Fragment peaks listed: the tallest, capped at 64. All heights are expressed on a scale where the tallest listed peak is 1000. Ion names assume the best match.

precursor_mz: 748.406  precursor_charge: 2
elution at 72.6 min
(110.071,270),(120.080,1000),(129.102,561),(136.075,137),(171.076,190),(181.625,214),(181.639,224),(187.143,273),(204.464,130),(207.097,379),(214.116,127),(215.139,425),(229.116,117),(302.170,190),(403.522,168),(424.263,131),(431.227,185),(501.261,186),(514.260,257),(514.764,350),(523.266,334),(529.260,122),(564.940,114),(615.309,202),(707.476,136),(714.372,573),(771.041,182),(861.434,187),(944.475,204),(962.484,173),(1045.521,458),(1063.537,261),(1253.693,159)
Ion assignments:
120.08 imm. F
714.37 b7
1045.52 b10-H2O
215.14 internal TI
207.10 y2
523.27 b10-H2O 2+
187.14 internal TI-CO
1063.54 b10
944.48 b9-H2O
615.31 b6
302.17 y3-H2O
861.43 b8
501.26 b5
431.23 b8 2+
962.48 b9
214.12 internal VN
Plausible peptides: {"KGTDVNVFTTILTS": "99%"}
Modified residues: none
Calculated monoisotopic mass: 1494.7930 Da
Share of listed intensity explained: 60%
Cleavages seen: 7 of 13
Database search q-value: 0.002
Protein: Annexin A1 (Anxa1, P10107)
Observed mass: 1494.797 Da
Peptide ends: one end was not made by the enzyme

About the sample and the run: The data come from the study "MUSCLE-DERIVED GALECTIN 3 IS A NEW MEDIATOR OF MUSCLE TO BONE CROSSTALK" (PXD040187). Biological source: Mus musculus. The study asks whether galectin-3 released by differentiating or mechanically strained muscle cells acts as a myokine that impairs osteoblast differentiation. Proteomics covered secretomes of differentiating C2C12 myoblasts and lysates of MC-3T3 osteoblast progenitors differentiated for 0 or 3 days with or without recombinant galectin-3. Digestion was done with trypsin. Source instrument: Q Exactive.